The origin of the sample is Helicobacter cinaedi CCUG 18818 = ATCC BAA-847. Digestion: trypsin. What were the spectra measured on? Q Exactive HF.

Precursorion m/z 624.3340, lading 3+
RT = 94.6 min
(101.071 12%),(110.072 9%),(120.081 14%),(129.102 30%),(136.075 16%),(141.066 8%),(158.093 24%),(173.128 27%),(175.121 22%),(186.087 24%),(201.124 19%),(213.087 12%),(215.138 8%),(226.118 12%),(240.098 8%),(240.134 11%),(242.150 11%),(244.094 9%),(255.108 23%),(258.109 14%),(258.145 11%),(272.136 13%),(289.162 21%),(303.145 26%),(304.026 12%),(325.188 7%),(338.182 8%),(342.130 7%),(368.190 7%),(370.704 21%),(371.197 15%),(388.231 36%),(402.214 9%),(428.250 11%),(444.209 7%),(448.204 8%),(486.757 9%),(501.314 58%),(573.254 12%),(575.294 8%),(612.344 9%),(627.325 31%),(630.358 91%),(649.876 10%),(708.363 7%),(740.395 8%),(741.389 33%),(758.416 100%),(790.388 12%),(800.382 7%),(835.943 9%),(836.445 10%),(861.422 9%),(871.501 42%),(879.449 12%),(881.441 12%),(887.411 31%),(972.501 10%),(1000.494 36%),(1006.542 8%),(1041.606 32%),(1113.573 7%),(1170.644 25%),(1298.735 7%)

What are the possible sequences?
LSDQEKEGIIQELVNR (0.99)

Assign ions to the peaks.
101.071	immonium Q
158.093	y1-NH3
173.128	a2
175.121	y1
201.124	b2
240.098	int(QE-H2O)
240.134	int(EK-H2O)
242.150	int(IQ)
244.094	int(DQ)
258.109	int(QE)
258.145	int(EK)
272.136	y2-NH3
289.162	y2
370.704	y6-H2O++
388.231	y3
428.250	int(KEGI)
444.209	b4
501.314	y4
573.254	b5
612.344	y5-H2O
630.358	y5
649.876	y11++
741.389	y6-NH3
758.416	y6
835.943	y14++
836.445	y14++ iso1
871.501	y7
879.449	y15++
887.411	b8
972.501	a9
1000.494	b9
1041.606	y9
1113.573	b10
1170.644	y10
1298.735	y11

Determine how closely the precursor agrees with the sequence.
The calculated m/z equals 624.3338; accordingly, the error equals +0.3 ppm.